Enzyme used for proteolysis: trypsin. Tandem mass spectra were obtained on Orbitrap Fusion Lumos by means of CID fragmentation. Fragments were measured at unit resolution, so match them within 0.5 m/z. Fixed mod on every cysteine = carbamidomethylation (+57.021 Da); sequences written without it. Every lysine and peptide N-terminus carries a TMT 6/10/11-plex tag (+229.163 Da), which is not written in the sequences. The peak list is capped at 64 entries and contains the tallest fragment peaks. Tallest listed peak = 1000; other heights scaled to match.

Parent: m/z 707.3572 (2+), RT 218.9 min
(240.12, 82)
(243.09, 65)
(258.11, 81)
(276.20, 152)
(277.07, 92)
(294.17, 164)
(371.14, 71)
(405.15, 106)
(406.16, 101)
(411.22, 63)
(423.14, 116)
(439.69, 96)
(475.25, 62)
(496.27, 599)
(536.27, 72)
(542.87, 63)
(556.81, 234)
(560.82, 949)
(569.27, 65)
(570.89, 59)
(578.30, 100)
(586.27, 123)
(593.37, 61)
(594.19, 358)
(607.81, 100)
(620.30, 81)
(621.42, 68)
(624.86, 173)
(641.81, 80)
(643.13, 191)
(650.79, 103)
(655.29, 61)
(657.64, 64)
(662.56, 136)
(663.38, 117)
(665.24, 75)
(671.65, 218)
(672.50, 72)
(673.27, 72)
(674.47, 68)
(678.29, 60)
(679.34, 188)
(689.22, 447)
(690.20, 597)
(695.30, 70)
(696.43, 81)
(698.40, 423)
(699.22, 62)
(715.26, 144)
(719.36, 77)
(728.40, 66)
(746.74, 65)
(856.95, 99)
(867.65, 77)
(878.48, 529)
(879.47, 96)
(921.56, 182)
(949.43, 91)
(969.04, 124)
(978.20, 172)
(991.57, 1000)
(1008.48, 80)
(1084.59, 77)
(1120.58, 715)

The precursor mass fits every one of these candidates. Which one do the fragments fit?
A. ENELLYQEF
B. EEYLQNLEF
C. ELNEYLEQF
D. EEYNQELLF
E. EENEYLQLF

Answer: C, ELNEYLEQF. A count of matched b and y ions gives 5 for A, 1 for B, 9 for C, 0 for D and 0 for E.

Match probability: 99%
Identified fragments:
y2 294.17
y3 423.14
y4 536.27
b3 586.27
b4 715.26
b5 878.48
b6 991.57
b7 1120.58
y2-H2O 276.20
y3-H2O 405.15
b3-NH3 569.27
parent-H2O²⁺ 698.40
b5 M+1 879.47